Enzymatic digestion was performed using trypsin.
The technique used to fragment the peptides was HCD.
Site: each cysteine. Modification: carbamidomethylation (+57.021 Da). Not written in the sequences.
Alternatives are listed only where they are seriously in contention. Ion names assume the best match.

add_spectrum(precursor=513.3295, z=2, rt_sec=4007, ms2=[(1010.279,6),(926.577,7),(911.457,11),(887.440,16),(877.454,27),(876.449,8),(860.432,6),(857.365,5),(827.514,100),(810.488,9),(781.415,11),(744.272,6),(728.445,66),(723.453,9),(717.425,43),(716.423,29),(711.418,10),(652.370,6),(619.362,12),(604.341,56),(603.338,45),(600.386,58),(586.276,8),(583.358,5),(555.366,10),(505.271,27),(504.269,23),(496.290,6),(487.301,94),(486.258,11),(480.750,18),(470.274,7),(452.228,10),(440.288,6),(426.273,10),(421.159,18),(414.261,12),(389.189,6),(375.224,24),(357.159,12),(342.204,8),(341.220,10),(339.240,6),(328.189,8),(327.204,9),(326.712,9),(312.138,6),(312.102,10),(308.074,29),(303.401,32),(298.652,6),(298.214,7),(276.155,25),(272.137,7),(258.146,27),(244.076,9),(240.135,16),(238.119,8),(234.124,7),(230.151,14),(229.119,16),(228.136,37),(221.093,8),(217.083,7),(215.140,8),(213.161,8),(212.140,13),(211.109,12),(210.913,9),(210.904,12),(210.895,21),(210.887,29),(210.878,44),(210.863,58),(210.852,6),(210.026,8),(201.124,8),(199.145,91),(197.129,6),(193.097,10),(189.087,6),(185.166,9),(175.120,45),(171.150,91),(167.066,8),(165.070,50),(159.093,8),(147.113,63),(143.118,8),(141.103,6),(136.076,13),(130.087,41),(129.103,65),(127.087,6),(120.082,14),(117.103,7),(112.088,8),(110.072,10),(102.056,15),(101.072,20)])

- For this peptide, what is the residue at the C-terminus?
  Arginine (R)

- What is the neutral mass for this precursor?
  By the relation M = (m/z − 1.00728) × 2, M is 1024.644 Da.

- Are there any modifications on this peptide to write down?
  Negative.

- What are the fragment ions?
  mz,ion
175.120,y1
487.301,y4
600.386,y5
728.445,y6
827.514,y7
414.261,y7^2
926.577,y8
199.145,b2
298.214,b3
426.273,b4
470.274,y4-NH3
583.358,y5-NH3
711.418,y6-NH3
810.488,y7-NH3
171.150,a2
327.204,internal VVQ
341.220,internal VQL
440.288,internal VVQL
101.072,imm Q
112.088,imm R-NH3

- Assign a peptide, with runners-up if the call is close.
  VVVQLPSKR
ID confidence: very strong
Another precursor seems to contribute: M[Oxidation]CLVEVEK, charge 2, m/z 512.25; its peaks: y1 147.113, y2 276.155, b2 308.074, y3 375.224, b3 421.159, y4 504.269, y5 603.338, y6 716.423, y7 876.449